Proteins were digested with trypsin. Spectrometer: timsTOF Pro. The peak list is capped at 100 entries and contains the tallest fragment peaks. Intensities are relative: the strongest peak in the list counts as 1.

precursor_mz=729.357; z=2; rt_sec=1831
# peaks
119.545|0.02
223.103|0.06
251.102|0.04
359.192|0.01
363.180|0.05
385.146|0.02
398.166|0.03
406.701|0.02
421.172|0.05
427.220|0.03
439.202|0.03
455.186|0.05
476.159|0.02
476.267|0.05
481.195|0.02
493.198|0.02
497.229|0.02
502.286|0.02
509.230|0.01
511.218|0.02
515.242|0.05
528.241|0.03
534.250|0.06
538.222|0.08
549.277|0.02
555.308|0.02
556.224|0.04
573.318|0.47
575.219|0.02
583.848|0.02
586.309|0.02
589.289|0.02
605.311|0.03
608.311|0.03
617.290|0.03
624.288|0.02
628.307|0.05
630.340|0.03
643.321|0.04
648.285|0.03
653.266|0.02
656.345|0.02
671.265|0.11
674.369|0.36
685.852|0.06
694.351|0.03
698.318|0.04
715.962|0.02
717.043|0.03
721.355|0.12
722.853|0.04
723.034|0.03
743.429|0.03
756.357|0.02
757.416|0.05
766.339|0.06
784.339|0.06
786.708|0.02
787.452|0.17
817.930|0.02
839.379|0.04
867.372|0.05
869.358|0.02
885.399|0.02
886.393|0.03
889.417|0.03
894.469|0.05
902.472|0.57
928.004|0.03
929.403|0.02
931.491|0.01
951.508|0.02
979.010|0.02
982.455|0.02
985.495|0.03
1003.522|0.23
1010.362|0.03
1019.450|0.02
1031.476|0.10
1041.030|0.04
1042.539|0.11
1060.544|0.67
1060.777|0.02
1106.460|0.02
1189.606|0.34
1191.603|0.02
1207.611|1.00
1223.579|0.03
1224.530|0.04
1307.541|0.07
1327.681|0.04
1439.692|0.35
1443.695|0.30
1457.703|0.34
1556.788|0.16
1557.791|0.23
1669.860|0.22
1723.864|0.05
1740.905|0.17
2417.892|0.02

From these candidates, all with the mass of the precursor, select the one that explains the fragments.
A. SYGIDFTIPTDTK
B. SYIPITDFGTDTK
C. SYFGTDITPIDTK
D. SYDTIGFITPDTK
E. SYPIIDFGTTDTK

The answer is C.

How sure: 99%
Fragment matches: 223.103 (a2); 251.102 (b2); 363.180 (y3); 398.166 (b3); 421.172 (int. FGTD); 455.186 (b4); 476.267 (y4); 538.222 (b5-H2O); 555.308 (y5-H2O); 573.318 (y5); 653.266 (b6-H2O); 656.345 (y6-H2O); 671.265 (b6); 674.369 (y6); 685.852 (y12^2+); 766.339 (b7-H2O); 784.339 (b7); 787.452 (y7); 867.372 (b8-H2O); 885.399 (b8); 902.472 (y8); 982.455 (b9); 985.495 (y9-H2O); 1003.522 (y9); 1042.539 (y10-H2O); 1060.544 (y10); 1189.606 (y11-H2O); 1207.611 (y11); 1457.703 (precursor)
Probable co-eluting peptide: NDTLALIGYGSQGHGQGLNLR (3+, m/z 728.70): 515.242 (b5); 951.508 (y9); 1443.695 (y14); 1556.788 (y15); 1669.860 (y16); 1740.905 (y17)